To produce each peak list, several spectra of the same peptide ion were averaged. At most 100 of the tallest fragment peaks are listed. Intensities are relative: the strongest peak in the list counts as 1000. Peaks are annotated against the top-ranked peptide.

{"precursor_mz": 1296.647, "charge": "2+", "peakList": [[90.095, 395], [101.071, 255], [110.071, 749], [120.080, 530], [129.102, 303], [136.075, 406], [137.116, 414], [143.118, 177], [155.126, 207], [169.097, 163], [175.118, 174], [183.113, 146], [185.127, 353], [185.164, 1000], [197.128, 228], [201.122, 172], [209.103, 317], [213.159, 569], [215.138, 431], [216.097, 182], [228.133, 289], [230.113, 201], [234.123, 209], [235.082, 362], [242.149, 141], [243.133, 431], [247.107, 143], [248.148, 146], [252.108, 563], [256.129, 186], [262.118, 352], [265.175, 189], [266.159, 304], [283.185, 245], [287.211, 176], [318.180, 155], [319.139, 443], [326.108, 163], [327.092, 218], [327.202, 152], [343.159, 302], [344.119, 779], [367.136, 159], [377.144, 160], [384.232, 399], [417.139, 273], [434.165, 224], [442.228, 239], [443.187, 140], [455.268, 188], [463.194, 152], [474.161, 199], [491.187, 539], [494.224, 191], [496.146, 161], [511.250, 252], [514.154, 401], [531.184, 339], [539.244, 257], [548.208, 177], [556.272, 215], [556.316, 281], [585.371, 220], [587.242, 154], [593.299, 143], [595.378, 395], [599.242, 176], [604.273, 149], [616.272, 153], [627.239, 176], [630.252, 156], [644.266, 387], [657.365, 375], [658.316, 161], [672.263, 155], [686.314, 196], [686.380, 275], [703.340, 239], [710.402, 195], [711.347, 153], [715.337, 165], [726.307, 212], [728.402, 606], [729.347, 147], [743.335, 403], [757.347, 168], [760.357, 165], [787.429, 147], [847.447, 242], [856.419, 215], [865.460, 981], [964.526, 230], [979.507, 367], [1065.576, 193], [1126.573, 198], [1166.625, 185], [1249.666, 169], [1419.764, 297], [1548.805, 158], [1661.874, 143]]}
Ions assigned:
213.16  b2
327.20  b3
442.23  b4
556.27  b5
539.24  b5-NH3
686.31  b6-H2O
743.34  b7-H2O
856.42  b8-H2O
185.16  a2
101.07  immonium Q
110.07  immonium H
120.08  immonium F
Putative peptide: VINDNF(deam)GIIEGLM(ox)TTVHATTATQK(deam) [60%]

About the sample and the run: Taxon: Escherichia coli. Method used for fragmentation: HCD.